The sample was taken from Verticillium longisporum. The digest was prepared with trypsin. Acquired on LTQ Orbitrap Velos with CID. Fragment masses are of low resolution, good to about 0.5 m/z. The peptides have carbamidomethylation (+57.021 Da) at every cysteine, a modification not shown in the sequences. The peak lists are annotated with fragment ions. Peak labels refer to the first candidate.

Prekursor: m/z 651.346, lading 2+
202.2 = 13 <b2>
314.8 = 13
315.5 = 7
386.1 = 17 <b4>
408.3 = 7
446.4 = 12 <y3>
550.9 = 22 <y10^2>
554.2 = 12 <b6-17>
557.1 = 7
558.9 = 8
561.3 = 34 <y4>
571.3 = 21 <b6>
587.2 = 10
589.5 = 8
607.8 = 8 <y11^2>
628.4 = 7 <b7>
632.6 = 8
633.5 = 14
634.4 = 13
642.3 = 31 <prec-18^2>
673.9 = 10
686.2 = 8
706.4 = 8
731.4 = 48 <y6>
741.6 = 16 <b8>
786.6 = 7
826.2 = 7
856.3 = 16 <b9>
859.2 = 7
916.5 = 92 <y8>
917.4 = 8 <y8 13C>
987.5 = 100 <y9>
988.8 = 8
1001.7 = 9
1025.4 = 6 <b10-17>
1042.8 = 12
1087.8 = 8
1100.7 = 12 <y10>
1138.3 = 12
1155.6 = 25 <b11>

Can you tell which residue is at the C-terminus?
It is lysine (K).

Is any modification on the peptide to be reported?
The answer is no.

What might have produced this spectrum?
1) SNIAGQGLDWLK (99%)

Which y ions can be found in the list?
y3, y4, y6, y8, y9, y10 and y11.